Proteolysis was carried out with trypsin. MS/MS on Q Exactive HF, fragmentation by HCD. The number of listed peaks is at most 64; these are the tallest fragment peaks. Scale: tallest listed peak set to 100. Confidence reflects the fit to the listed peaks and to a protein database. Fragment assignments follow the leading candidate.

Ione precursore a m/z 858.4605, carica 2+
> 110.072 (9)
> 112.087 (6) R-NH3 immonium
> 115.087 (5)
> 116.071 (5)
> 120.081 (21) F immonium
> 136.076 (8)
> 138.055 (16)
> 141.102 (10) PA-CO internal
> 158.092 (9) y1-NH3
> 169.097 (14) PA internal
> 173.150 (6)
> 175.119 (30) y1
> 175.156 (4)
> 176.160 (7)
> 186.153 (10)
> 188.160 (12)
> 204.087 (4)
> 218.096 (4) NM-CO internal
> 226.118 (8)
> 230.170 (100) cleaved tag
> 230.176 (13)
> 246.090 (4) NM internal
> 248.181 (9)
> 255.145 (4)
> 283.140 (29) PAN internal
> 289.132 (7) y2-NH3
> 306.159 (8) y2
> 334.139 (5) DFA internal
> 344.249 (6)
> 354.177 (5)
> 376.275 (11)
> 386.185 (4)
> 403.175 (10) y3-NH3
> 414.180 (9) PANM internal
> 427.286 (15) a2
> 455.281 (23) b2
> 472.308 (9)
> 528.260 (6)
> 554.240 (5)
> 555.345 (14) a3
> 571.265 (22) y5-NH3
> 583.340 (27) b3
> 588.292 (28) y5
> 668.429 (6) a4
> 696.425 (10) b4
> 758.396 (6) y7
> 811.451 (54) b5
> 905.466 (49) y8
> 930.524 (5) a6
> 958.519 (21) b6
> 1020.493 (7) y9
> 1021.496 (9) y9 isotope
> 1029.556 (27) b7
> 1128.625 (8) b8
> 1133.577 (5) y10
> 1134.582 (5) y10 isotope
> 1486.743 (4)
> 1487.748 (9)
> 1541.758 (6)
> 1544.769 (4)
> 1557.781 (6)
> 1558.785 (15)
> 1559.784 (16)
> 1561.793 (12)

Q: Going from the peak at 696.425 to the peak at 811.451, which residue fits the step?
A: Subtraction gives 115.026, which matches the residue mass of aspartate (D) (115.027).

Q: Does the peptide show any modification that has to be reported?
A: Yes, the peptide carries a TMT 6/10/11-plex tag on the N-terminus.

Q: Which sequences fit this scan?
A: {"(+229.16)-PQQIDFAVPANMR": "confident"}

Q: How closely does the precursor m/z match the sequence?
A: We calculate m/z 858.4587, so the error is +2.1 ppm.

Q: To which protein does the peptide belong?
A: Persulfide dioxygenase ETHE1, mitochondrial (ETHE1, O95571), residues 234 to 246.

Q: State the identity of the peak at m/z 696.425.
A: At m/z 696.425: b4, corresponding to the first 4 residues (PQQI), charge 1+.

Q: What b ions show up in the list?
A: b2, b3, b4, b5, b6, b7 and b8.